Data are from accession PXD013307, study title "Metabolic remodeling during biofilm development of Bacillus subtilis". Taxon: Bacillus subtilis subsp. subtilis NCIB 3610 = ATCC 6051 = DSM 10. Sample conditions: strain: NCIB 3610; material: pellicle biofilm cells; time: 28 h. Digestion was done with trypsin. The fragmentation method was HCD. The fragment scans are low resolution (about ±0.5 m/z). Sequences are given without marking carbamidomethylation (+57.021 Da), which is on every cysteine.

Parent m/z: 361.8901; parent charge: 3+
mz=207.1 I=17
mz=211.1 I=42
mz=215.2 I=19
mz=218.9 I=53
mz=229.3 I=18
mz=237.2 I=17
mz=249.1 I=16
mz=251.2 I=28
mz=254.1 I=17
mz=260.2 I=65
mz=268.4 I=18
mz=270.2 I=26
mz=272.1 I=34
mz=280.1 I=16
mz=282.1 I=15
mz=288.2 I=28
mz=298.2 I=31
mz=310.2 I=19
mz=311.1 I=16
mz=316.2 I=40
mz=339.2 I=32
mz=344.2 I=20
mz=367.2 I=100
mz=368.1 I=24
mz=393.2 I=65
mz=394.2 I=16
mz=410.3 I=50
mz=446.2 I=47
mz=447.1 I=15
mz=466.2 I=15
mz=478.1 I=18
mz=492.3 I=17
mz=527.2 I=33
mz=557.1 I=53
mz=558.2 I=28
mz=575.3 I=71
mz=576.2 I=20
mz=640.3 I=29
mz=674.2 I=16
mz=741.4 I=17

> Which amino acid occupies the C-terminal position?
Lysine, written K.

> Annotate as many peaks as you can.
575.3 [y4], 260.2 [y2], 410.3 [b4], 446.2 [y3], 288.2 [y4++], 576.2 [y4 iso1], 674.2 [y5], 447.1 [y3 iso1]

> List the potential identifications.
1. AKPIVEWLK (confidence 99%)

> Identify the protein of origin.
Endospore coat-associated protein YheC (yheC, O07544), residues 85 to 93.

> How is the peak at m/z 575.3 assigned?
m/z 575.3 is y4: the last 4 residues (EWLK), charge 1+.

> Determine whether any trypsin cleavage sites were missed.
There are none.